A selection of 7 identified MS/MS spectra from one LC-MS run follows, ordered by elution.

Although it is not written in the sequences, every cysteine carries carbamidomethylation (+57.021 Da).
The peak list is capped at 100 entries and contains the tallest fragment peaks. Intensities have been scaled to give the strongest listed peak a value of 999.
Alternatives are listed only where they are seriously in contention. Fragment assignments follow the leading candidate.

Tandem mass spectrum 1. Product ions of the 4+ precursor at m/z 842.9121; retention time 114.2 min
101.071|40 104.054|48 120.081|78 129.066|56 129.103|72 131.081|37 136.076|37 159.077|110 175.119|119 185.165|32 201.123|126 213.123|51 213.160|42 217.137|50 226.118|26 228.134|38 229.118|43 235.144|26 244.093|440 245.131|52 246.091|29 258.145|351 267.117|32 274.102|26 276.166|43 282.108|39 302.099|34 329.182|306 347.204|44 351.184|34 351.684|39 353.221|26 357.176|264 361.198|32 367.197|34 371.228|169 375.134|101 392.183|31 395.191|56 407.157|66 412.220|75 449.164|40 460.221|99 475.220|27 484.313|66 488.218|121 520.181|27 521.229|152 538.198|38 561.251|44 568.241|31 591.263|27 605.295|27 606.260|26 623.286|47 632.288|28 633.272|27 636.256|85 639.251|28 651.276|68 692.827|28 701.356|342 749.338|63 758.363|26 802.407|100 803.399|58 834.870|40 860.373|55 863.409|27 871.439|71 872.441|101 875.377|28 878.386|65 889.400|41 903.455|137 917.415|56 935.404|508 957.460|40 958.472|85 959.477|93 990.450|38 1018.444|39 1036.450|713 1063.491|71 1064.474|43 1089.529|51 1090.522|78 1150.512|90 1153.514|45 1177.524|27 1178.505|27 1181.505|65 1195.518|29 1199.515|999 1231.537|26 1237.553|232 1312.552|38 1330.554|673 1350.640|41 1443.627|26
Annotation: 101.07 imm(Q), 104.05 imm(M), 120.08 imm(F), 131.08 a2, 159.08 b2, 175.12 y1, 228.13 internal VAG, 244.09 internal GAD, 258.15 b3, 276.17 y2, 347.20 y3, 351.18 y6++, 353.22 b4-H2O, 357.18 internal GADI, 371.23 b4, 484.31 b5, 561.25 internal PGCFV, 632.29 internal PGCFVA, 701.36 y6, 802.41 y7, 803.40 y30++++, 903.46 y8, 1063.49 y9, 1150.51 y10, 1237.55 y11, 1350.64 y12
Match: SAVLISSKPGCFVAGADINMLSSCTTPQEATR (confidence 90%)
Modifications: only the fixed ones
Calculated mass: 3367.6210 Da

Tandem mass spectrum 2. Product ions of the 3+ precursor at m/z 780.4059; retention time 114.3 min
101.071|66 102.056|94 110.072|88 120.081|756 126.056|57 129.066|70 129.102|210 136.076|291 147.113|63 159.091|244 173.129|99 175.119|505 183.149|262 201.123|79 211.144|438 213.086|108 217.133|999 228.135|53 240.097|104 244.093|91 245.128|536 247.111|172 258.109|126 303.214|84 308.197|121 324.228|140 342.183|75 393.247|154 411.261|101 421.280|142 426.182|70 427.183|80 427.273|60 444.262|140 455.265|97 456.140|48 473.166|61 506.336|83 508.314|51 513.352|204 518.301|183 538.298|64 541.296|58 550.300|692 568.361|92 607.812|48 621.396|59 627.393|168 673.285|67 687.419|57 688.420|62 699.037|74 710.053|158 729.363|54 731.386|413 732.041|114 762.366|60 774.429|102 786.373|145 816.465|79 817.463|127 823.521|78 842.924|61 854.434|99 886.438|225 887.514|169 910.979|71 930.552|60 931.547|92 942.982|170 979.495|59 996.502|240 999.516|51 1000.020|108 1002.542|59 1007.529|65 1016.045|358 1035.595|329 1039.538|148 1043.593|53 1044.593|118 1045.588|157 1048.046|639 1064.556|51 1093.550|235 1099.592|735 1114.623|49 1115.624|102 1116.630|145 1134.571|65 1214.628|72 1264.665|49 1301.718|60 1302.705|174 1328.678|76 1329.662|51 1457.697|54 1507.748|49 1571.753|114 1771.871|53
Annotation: 102.06 imm(E), 120.08 imm(F), 173.13 internal IS-CO, 175.12 y1, 183.15 internal PL-CO, 201.12 internal IS, 211.14 internal PL, 213.09 internal DP, 217.13 a2, 228.14 internal IN, 244.09 internal NE, 245.13 b2, 303.21 y2, 308.20 internal PPL, 324.23 internal PLI, 342.18 b3, 411.26 internal PLIS, 421.28 internal PPLI, 427.27 a4, 444.26 y7++, 455.27 b4, 473.17 internal NEND, 508.31 internal PPLIS, 513.35 y4, 518.30 y9-CH4SO++, 541.30 y9-H2O++, 550.30 y9++, 607.81 y10++, 621.40 internal PPLISI, 627.39 y5, 699.04 y18+++, 729.36 y12++, 731.39 y19+++, 774.43 y6, 786.37 y13++, 823.52 y7-CH4SO, 842.92 y14++, 854.43 y15-CH4SO++, 886.44 y15++, 887.51 y7, 910.98 y16-CH4SO++, 942.98 y16++, 999.52 y17++, 1000.02 y17++ 13C, 1002.54 y8, 1016.05 y18-CH4SO++, 1035.60 y9-CH4SO, 1039.54 y18-NH3++, 1048.05 y18++, 1099.59 y9, 1214.63 y10, 1264.67 y11-CH4SO, 1328.68 y11, 1457.70 y12, 1507.75 y13-CH4SO, 1571.75 y13, 1771.87 y15
Match: FPPLISINENDPDLM[Oxidation]NPIKR (confidence 99%)
Modifications: oxidation on M15
Calculated mass: 2338.1991 Da

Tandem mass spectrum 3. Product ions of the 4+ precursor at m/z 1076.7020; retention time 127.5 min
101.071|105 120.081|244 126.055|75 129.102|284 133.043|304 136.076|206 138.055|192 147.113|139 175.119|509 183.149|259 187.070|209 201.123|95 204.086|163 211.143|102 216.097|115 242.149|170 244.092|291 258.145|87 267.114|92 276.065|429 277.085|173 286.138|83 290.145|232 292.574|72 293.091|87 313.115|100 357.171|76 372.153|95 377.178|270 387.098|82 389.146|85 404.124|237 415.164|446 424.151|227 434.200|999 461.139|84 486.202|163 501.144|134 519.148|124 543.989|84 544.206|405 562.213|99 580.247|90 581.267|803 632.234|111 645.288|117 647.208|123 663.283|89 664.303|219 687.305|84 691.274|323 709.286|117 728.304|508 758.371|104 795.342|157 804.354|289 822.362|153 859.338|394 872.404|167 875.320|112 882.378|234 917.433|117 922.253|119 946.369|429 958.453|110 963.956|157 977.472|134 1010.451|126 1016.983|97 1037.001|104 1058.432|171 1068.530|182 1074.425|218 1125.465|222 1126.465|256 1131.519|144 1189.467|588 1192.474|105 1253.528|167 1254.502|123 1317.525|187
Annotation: 101.07 imm(Q), 120.08 imm(F), 133.04 imm(C(cam)), 175.12 y1, 183.15 internal PL-CO, 187.07 b2, 211.14 internal PL, 216.10 internal QS, 242.15 internal LQ, 244.09 internal DQ, 258.15 a3, 276.07 internal DC, 277.09 internal M[Oxidation]E, 286.14 b3, 290.15 y2, 372.15 internal QDQ, 377.18 y3, 389.15 internal LDC, 404.12 internal CDQ, 415.16 b4-H2O, 424.15 internal M[Oxidation]EF, 434.20 y4, 486.20 internal PLDC, 544.21 b5-H2O, 562.21 b5, 581.27 y5, 645.29 b6-CH4SO, 664.30 y6-CH4SO, 691.27 b6-H2O, 709.29 b6, 728.30 y6, 758.37 b7-CH4SO, 795.34 y7-CH4SO, 804.35 b7-H2O, 822.36 b7, 859.34 y7, 882.38 y8-CH4SO, 917.43 b8-H2O, 946.37 y8, 1074.43 y9, 1125.47 y10-CH4SO, 1126.47 y10-CH4SO 13C, 1189.47 y10, 1317.53 y11
Match: EGVM[Oxidation]EFLLANHPLDCPICDQGGECDLQDQSMM[Oxidation]FGSDR (confidence 85%)
Modifications: oxidation on M4 and oxidation on M32
Calculated mass: 4302.7731 Da

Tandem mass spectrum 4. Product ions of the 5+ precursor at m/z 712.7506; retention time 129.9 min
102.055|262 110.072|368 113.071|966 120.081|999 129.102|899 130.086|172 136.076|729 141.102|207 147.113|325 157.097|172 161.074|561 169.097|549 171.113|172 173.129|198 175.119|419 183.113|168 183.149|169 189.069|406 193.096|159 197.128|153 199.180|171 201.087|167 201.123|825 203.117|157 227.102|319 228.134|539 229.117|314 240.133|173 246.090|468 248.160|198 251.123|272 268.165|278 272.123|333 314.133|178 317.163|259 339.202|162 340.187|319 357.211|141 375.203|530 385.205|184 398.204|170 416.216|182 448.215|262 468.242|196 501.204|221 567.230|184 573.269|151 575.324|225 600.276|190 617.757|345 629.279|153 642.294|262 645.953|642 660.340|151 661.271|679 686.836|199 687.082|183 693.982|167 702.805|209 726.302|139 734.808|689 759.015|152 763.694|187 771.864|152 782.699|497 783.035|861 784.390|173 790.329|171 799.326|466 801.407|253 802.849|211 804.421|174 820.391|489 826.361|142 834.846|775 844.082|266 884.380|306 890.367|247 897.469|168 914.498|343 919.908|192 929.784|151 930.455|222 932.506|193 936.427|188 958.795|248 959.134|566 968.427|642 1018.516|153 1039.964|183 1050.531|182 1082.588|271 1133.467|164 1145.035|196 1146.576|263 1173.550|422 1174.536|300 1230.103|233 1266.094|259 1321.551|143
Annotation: 102.06 imm(E), 110.07 imm(H), 120.08 imm(F), 129.10 y1-H2O, 130.09 y1-NH3, 147.11 y1, 161.07 a2, 189.07 b2, 246.09 b3, 248.16 y2, 268.17 internal LGP, 272.12 internal GVD, 339.20 internal ALGP, 357.21 internal KEV, 385.21 internal GVDI, 573.27 b6, 763.69 y19+++, 782.70 y20+++, 783.04 y20+++ 13C, 820.39 y21+++, 844.08 y22+++, 929.78 y25+++, 958.80 y26+++, 959.13 y26+++ 13C, 1039.96 y17++, 1050.53 y9, 1145.04 y19++, 1173.55 y20++, 1230.10 y21++
Match: GMGVDIISGSLALGPIHEFHSDEFSETEKEVTK (confidence 90%)
Modifications: none
Calculated mass: 3558.7188 Da
Probably mixed in: LNFLSPELPAVAEFSTNETM[Oxidation]GHSADR, charge 4, m/z 713.09; its peaks: 175.12 y1, 228.13 b2, 375.20 b3, 448.22 y4, 642.29 y6, 914.50 b8, 1082.59 b10, 1133.47 y10

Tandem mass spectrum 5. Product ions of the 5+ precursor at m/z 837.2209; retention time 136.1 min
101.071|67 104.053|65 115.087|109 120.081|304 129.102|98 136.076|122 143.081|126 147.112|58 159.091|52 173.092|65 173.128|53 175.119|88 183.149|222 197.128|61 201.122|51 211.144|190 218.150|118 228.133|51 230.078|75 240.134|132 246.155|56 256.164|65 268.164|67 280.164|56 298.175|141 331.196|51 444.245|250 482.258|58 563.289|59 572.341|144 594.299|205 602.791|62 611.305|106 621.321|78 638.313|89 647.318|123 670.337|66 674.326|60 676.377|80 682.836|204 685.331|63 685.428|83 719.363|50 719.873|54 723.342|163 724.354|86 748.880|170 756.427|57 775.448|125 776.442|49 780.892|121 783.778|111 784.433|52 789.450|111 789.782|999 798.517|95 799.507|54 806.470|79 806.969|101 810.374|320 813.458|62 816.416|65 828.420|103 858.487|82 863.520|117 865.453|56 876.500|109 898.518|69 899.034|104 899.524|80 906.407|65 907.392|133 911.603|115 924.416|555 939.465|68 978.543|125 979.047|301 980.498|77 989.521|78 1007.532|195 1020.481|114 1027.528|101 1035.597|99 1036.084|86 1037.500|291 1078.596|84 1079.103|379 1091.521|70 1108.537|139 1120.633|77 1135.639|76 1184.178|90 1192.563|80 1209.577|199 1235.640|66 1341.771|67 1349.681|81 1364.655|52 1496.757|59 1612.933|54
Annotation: 101.07 imm(Q), 104.05 imm(M), 115.09 a2, 120.08 imm(F), 143.08 b2, 175.12 y1, 246.16 y2, 256.16 b3, 280.16 internal LPS-H2O, 298.18 internal LPS, 563.29 internal PTNLH, 594.30 y5, 676.38 b7, 719.36 b20+++, 723.34 y6, 724.35 y14-NH3++, 748.88 b14++, 775.45 b8, 810.37 y7, 858.49 b9-H2O, 876.50 b9, 906.41 y8-H2O, 907.39 y8-NH3, 924.42 y8, 989.52 b10-H2O, 1007.53 b10, 1020.48 y9-NH3, 1037.50 y9, 1091.52 y10-NH3, 1108.54 y10, 1192.56 y11-NH3, 1209.58 y11, 1235.64 b12, 1349.68 b13, 1496.76 b14
Match: AALPSHVVTMLDNFPTNLHPM[Oxidation]SQLSAAITALNSESNFAR (confidence 99%)
Modifications: oxidation on M21
Calculated mass: 4181.0674 Da

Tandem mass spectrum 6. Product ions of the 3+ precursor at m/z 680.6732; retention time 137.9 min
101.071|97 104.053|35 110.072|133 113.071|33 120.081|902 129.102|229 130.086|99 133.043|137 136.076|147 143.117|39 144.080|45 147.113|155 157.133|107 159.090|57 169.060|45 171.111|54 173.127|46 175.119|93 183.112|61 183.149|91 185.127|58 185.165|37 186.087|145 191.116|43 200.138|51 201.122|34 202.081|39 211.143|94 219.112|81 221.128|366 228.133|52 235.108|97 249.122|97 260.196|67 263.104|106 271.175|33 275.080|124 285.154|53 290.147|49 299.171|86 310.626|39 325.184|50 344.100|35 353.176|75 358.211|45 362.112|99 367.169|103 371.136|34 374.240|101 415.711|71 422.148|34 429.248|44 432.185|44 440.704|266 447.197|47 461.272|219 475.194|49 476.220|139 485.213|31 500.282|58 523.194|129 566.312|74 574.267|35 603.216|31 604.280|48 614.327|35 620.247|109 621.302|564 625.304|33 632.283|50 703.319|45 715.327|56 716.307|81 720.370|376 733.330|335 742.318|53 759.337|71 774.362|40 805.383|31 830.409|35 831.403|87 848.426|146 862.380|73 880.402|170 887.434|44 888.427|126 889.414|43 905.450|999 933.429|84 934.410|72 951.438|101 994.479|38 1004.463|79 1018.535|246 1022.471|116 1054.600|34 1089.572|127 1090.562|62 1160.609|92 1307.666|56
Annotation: 101.07 imm(Q), 120.08 imm(F), 129.10 y1-H2O, 130.09 y1-NH3, 133.04 imm(C(cam)), 143.12 internal LG-CO, 147.11 y1, 157.13 internal AL-CO, 171.11 internal LG, 183.15 internal PL-CO, 185.13 internal AL, 186.09 internal GQ, 191.12 internal FA-CO, 200.14 internal QV-CO, 202.08 internal SN, 211.14 internal PL, 219.11 internal FA, 221.13 a2, 228.13 internal QV, 249.12 b2, 260.20 y2, 275.08 internal CN, 285.15 internal GQV, 290.15 internal FAA, 299.17 internal LGQ, 325.18 internal NPL, 344.10 internal CSN-H2O, 358.21 internal PLF, 362.11 internal CSN, 374.24 y3, 415.71 y7-H2O++, 422.15 internal FCN, 429.25 internal PLFA, 461.27 y4, 475.19 internal QVCS, 523.19 b4, 603.22 b5-NH3, 604.28 y5-NH3, 620.25 b5, 621.30 y5, 715.33 b6-H2O, 716.31 b6-NH3, 720.37 y6, 733.33 b6, 830.41 y7-H2O, 831.40 y7-NH3, 848.43 y7, 862.38 b7-H2O, 880.40 b7, 887.43 y8-H2O, 888.43 y8-NH3, 905.45 y8, 933.43 b8-H2O, 934.41 b8-NH3, 951.44 b8, 994.48 a9, 1004.46 b9-H2O, 1018.54 y9, 1022.47 b9, 1089.57 y10, 1160.61 y11, 1307.67 y12
Match: TFCNPLFAALGQVCSNIK (confidence 99%)
Modifications: only the fixed ones
Calculated mass: 2038.9969 Da

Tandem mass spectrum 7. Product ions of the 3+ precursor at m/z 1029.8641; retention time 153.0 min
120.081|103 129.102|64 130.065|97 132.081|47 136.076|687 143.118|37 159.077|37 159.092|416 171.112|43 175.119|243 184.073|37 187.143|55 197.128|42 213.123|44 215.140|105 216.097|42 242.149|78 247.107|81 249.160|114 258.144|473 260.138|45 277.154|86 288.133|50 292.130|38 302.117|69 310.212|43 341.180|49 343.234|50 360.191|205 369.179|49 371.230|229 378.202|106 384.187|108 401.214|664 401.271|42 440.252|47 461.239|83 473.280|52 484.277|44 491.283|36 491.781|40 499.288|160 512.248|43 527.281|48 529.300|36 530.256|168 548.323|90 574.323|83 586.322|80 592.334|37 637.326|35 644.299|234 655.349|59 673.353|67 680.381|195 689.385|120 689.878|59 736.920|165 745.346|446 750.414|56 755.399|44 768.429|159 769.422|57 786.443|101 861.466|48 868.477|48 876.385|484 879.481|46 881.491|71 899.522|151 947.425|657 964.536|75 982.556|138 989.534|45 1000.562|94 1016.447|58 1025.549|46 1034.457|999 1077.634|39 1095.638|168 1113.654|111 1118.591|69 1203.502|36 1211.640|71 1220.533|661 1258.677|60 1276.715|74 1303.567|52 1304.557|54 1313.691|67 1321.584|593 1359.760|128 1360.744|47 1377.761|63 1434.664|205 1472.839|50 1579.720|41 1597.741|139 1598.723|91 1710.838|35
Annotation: 136.08 imm(Y), 143.12 internal GL-CO, 159.08 internal SA, 159.09 imm(W), 171.11 internal GL, 175.12 y1, 187.14 internal IT-CO, 197.13 internal IT-H2O, 215.14 internal IT, 216.10 internal QS, 242.15 internal LQ, 249.16 internal LY-CO, 258.14 b3, 260.14 internal TW-CO, 277.15 internal LY, 288.13 internal TW, 343.23 a4, 360.19 internal TLY-H2O, 371.23 b4, 378.20 internal TLY, 384.19 y3-NH3, 401.21 y3, 491.28 internal ITLY, 499.29 b5, 512.25 y4-H2O, 530.26 y4, 586.32 b6, 644.30 y5, 655.35 b7-H2O, 673.35 b7, 745.35 y6, 768.43 b8-H2O, 786.44 b8, 876.39 y7, 899.52 b9, 947.43 y8, 982.56 b10-H2O, 1000.56 b10, 1016.45 y9-H2O, 1034.46 y9, 1095.64 b11-H2O, 1113.65 b11, 1203.50 y10-NH3, 1220.53 y10, 1276.72 b12, 1303.57 y11-H2O, 1304.56 y11-NH3, 1321.58 y11, 1359.76 b13-H2O, 1360.74 b13-NH3, 1377.76 b13, 1434.66 y12, 1472.84 b14-H2O, 1579.72 y13-H2O, 1597.74 y13, 1710.84 y14
Match: SGLLQSSIITLYTLYLTWSAMTNEPER (confidence 99%)
Modifications: none
Calculated mass: 3086.5634 Da

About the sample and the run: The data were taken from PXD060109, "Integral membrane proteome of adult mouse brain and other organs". The origin of the sample is Mus musculus. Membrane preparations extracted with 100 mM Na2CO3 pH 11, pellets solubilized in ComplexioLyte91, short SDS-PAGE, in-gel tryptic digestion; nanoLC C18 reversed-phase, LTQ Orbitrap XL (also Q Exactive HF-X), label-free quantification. Conditions of this sample: genotype: wild type; material: heart; extract: integral membrane fraction (carbonate-extracted); time: adult. Enzymatic digestion was performed using trypsin.